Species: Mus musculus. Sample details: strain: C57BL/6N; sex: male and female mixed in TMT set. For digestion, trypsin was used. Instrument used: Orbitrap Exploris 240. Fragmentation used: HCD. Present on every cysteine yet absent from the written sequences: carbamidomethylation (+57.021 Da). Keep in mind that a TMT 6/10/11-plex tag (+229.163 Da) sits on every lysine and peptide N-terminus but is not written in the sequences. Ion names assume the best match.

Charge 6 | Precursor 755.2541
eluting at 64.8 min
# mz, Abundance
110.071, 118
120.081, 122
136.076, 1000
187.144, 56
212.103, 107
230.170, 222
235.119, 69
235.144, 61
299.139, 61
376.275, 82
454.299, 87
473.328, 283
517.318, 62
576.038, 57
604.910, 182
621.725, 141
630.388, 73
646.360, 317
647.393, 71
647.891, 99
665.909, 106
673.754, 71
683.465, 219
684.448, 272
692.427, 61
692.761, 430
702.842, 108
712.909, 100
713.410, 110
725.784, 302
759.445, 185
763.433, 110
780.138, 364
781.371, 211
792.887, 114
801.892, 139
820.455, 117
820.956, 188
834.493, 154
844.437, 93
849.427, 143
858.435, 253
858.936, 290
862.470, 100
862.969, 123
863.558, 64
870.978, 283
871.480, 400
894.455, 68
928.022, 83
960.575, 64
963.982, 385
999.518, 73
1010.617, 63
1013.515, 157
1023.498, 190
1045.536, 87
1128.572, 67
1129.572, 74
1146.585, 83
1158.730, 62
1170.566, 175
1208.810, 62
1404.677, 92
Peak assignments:
136.076,imm. Y
692.761,y13^3+
963.982,b14^2+
780.138,y15^3+
725.784,y14^3+
858.936,b12^2+ M+1
473.328,y2
858.435,b12^2+
230.170,tag ion
683.465,y4
781.371,b4
1023.498,b6
604.910,y7^2+
1170.566,b7
1013.515,b15^2+
834.493,y16^3+
849.427,b12-18^2+
621.725,y10^3+
801.892,b11^2+
120.081,imm. F
110.071,imm. H
792.887,b11-18^2+
702.842,b9^2+
212.103,PN internal
1404.677,b9
376.275,y1
673.754,y12^3+
235.119,PH internal
894.455,b5
863.558,y9^2+
1208.810,y7
576.038,y9^3+
Best candidate: SYWDLEFPHPTLPNVYYVGGVHCKPAKPLPK
Confidence: 0.99
Competing matches: none in contention
Chemical formula: C204[13C]16H329N45[15N]4O51S; Calculated monoisotopic mass: 4525.4796 Da; Error: +0.3 ppm; Bond coverage: 19 of 30; Protein: UDP-glucuronosyltransferase (Ugt2b36, Q3UEP4); Protein positions: 261-291
Probable second peptide in the scan: SVTELNGDTITNTM(+15.99)TLGDIVYKR [z=4] - b3 517.318, b4 646.360, b5 759.445, b8 1045.536, b9 1146.585